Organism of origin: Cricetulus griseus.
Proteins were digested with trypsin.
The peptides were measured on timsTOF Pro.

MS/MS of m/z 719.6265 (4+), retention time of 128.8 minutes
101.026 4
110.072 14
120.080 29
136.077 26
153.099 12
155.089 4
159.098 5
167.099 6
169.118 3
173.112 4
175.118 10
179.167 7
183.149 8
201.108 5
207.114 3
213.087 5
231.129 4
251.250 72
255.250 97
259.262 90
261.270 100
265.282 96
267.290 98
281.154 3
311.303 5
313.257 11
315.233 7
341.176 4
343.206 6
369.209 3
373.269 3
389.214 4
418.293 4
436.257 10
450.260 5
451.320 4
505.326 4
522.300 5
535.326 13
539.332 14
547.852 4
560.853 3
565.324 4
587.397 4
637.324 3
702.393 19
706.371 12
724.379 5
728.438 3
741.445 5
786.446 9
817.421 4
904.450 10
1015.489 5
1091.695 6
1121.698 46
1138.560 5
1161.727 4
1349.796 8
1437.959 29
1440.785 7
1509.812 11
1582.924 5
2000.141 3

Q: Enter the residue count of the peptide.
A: Peptide length = 20 residues.

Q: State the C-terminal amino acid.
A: Residue: arginine (R).

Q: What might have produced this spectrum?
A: [TMTpro]-MVPGK[TMTpro]PMC[Carbamidomethyl]VESFSDYPPLGR [almost certain, 99%]

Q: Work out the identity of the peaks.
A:
120.080,F immonium
136.077,Y immonium
175.118,y1
436.257,b1
522.300,y5-NH3
535.326,b2
539.332,y5
702.393,y6
817.421,y7
904.450,y8
1121.698,b5
1138.560,y10
1349.796,b7
1509.812,b8

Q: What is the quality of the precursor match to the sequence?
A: The m/z should be 719.6255 in theory, so the error is +1.4 ppm.

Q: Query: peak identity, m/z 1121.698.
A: Peak at m/z 1121.698, assigned b5: the first 5 residues (MVPGK), charge 1+.

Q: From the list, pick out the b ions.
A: b1, b2, b5, b7 and b8.

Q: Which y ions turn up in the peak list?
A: y1, y5, y6, y7, y8 and y10.